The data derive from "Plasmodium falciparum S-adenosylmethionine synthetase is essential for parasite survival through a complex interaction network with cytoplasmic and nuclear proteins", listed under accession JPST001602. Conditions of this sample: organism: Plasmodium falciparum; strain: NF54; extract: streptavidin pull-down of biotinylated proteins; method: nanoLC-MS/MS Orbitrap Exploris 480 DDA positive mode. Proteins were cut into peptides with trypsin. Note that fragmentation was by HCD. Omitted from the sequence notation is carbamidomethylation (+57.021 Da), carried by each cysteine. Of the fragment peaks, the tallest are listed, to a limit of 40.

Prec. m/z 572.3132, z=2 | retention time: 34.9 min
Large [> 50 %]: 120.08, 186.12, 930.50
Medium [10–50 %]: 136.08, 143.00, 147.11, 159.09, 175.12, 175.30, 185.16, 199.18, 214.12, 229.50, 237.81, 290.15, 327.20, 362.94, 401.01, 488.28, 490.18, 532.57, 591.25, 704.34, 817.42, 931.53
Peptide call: NVLIIWDDR
Certainty: almost certain, 99%
Not ruled out: nothing close
Elemental formula: C52H82N14O15; Error: +3.0 ppm; Explained intensity: 52%; Backbone bonds with an ion: 6 of 8; Observed mass: 1142.612 Da; Stretches of unproven order: N1-V2, W6-D7
Annotated peaks:
ion	m/z
immonium W	159.09
y1	175.12
a2	186.12
b2	214.12
y2	290.15
b3	327.20
y4	591.25
y5	704.34
y6	817.42
y7	930.50